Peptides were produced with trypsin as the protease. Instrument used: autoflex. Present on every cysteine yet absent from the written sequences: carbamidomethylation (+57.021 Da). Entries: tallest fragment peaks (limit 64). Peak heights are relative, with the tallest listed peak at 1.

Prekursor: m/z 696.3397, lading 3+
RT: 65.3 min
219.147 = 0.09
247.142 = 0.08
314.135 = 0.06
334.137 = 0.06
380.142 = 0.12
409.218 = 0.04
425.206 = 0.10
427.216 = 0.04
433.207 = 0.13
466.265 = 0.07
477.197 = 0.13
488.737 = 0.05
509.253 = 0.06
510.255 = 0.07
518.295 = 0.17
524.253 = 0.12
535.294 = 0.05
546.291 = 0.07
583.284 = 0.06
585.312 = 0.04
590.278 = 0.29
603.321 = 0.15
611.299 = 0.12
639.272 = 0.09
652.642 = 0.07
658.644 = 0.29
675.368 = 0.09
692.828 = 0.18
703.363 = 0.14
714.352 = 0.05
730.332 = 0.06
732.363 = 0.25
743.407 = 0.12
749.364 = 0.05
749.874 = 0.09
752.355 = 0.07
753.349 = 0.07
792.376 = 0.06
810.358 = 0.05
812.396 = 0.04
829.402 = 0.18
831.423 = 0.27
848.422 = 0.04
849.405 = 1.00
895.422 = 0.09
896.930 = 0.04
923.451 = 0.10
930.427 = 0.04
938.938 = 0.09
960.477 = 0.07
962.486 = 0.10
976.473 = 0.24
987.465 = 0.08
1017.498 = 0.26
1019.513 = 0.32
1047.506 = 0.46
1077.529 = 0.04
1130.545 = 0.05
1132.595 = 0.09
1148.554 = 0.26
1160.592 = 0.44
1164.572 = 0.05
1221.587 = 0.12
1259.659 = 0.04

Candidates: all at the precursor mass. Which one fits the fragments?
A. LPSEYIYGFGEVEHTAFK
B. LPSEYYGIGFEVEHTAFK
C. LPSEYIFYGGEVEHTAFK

A - LPSEYIYGFGEVEHTAFK. Matched b and y fragment ions: 19 for A, 15 for B and 15 for C.

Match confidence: high
Assignments: y4 466.265, y5 603.321, y6 732.363, y7 831.423, y8 960.477, y9 1017.498, y9++ 509.253, y10 1164.572, y11 1221.587, y11++ 611.299, y12++ 692.828, y13++ 749.364, y15++ 895.422, y16++ 938.938, y17++ 987.465, y17+++ 658.644, b4 427.216, b5 590.278, b6 703.363, b8 923.451, y5-H2O 585.312, y6-H2O 714.352, y16-NH3++ 930.427, b7-H2O 848.422, a6 675.368, internal-PSE 314.135, internal-FGE 334.137, internal-SEY 380.142, internal-FGEV 433.207, internal-PSEY 477.197